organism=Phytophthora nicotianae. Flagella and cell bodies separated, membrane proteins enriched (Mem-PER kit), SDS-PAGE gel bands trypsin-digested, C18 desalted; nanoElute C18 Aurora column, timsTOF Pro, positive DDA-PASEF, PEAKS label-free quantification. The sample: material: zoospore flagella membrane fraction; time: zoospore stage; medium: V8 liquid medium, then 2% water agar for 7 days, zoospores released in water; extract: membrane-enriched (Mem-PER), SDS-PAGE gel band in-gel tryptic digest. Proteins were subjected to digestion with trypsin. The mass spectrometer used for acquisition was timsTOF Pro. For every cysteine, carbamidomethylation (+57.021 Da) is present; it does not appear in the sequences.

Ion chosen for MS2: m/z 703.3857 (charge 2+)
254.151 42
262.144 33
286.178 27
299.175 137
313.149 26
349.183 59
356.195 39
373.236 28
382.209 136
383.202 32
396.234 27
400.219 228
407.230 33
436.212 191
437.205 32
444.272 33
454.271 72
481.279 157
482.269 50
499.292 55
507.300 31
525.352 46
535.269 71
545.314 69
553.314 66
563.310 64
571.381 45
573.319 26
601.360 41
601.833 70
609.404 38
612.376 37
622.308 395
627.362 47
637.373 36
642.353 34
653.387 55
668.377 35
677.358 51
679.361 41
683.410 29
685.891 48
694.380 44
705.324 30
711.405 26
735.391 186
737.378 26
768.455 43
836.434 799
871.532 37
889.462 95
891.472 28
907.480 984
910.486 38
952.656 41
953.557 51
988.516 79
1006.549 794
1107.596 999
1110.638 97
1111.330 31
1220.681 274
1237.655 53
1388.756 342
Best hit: NALTVATLSVSSDK (prob. 99%)
Modifications: none
Theoretical neutral mass: 1404.7460 Da
Order not shown by the fragments: N1-A2, D13-K14
Fragment ions: y2 262.144 | ALT internal 286.178 | b3 299.175 | b4-18 382.209 | b4-17 383.202 | b4 400.219 | y4 436.212 | b5-18 481.279 | b5-17 482.269 | b5 499.292 | y5 535.269 | y12-18^2+ 601.833 | y6 622.308 | parent-18^2+ 694.380 | y7 735.391 | y8 836.434 | y9-18 889.462 | y9 907.480 | y10 1006.549 | y11 1107.596 | y12 1220.681